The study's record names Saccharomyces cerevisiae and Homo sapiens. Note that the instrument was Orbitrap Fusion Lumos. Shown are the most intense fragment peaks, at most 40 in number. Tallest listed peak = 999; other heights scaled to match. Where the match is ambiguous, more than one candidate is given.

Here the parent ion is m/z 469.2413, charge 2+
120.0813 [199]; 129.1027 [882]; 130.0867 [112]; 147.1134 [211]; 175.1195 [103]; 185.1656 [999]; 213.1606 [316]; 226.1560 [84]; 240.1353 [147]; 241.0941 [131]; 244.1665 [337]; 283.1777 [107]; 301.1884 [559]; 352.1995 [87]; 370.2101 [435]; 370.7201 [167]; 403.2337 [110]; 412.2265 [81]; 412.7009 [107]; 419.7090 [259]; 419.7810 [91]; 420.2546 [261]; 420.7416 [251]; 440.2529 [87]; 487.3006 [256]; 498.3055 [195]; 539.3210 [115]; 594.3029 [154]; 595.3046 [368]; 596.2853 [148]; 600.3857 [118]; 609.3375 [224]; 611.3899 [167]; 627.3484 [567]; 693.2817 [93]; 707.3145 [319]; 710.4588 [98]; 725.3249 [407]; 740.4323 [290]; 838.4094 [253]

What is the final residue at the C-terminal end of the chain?
Lysine (K)

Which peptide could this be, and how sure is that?
- VLEKS[+79.9663]PGK	0.99

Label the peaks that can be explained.
m/z 147.11: y1
m/z 301.19: y3
m/z 596.29: y5
m/z 725.32: y6
m/z 838.41: y7
m/z 419.71: y7 2+
m/z 213.16: b2
m/z 129.10: y1-H2O
m/z 130.09: y1-NH3
m/z 283.18: y3-H2O
m/z 370.21: y4-H3PO4
m/z 498.31: y5-H3PO4
m/z 627.35: y6-H3PO4
m/z 707.31: y6-H2O
m/z 740.43: y7-H3PO4
m/z 370.72: y7-H3PO4 2+
m/z 539.32: b5-H3PO4
m/z 185.17: a2
m/z 420.25: parent-H3PO4 2+

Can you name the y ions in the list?
y1, y3, y5, y6 and y7.

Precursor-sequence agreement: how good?
m/z calculated: 469.2414. Resulting error: -0.1 ppm.